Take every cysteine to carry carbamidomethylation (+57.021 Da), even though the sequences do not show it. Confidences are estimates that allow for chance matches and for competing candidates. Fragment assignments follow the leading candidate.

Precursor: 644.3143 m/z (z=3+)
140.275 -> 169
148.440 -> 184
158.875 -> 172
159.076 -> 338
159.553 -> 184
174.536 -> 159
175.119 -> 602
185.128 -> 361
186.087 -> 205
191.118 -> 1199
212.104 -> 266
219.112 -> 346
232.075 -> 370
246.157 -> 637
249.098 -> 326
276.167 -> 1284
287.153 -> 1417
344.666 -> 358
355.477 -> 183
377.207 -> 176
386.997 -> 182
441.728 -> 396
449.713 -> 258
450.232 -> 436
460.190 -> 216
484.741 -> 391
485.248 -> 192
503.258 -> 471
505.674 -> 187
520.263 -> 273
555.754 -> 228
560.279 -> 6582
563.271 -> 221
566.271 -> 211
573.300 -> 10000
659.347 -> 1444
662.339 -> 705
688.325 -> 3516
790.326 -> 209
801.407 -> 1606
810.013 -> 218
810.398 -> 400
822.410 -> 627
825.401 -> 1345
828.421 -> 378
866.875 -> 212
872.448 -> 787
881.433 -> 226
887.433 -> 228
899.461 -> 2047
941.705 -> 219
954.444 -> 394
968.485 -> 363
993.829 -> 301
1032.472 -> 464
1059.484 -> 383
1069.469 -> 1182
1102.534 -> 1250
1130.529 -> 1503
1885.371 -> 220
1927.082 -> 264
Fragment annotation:
- 159.076: b2
- 175.119: y1
- 185.128: int. AI
- 232.075: int. AC
- 276.167: y2
- 287.153: y5^2
- 344.666: y6^2
- 450.232: b9^2
- 573.300: y5
- 688.325: y6
- 801.407: y7
- 810.398: b8-18
- 828.421: b8
- 872.448: y8
- 881.433: b9-18
- 899.461: b9
- 1032.472: y9
- 1059.484: b10
- 1102.534: a11
- 1130.529: b11
Possible peptides:
1. ASSDRPLTACAIDPAETR (confidence 99%)
Theoretical neutral mass: 1929.9214 Da | Precursor error: -0.2 ppm | Matched intensity: 56% | Cleavages seen: 9 of 17 | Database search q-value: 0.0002 | Measured neutral mass: 1929.921 Da | Order not shown by the fragments: A1-S2, S3-T8, P14-E16

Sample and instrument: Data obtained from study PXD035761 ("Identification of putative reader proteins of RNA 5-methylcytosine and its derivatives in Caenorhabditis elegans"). The specimen is from Caenorhabditis elegans. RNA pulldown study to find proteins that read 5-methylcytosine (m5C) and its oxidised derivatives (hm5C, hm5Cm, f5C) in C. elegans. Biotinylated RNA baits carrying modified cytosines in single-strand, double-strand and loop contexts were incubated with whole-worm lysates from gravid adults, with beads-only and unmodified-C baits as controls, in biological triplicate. Proteolysis: trypsin. Instrument: Q Exactive. The peak lists were processed by MaxQuant, which moves fragments of known charge to their 1+ m/z.